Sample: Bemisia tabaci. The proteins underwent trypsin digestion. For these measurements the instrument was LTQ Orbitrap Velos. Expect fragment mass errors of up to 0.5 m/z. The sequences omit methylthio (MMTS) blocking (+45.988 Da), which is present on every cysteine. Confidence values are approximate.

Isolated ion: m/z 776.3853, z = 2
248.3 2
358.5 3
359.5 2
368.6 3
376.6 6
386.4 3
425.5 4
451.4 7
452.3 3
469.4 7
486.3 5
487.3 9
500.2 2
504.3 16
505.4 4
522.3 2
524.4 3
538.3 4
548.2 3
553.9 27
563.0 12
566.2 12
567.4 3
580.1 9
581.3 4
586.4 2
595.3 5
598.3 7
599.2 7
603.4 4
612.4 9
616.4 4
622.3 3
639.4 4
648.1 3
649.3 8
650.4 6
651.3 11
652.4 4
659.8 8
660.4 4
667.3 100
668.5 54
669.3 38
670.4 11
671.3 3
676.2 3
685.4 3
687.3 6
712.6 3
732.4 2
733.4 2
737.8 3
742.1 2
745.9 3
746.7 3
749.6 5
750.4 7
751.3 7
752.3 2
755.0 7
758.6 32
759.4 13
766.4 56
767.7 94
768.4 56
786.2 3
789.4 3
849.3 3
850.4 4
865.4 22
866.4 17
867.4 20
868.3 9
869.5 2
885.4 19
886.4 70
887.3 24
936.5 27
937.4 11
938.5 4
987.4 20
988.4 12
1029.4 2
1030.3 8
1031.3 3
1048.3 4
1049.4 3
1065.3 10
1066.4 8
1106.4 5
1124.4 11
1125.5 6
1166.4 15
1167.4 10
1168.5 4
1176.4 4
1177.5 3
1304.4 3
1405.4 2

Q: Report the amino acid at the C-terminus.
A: Lysine (K)

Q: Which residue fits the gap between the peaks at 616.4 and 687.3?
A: The gap amounts to 70.9; the matching residue is alanine (A) at residue mass 71.0.

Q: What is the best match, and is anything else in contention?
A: EAGQTEAVVYQQTK (prob. 0.99)

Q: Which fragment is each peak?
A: 248.3 y2 | 486.3 y4-H2O | 487.3 b5 | 504.3 y4 | 505.4 y4 isotope | 598.3 b6-H2O | 599.2 b6-NH3 | 616.4 b6 | 649.3 y5-H2O | 667.3 y5 | 668.5 y5 isotope | 687.3 b7 | 766.4 y6 | 767.7 precursor-H2O++ | 865.4 y7 | 867.4 b9-H2O | 868.3 b9-H2O isotope | 885.4 b9 | 936.5 y8 | 937.4 y8 isotope

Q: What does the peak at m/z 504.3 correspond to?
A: The peak at m/z 504.3 belongs to y4, i.e. the last 4 residues (QQTK), charge 1+.

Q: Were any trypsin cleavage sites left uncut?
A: No missed cleavages.

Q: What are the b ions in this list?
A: b5, b6, b7 and b9.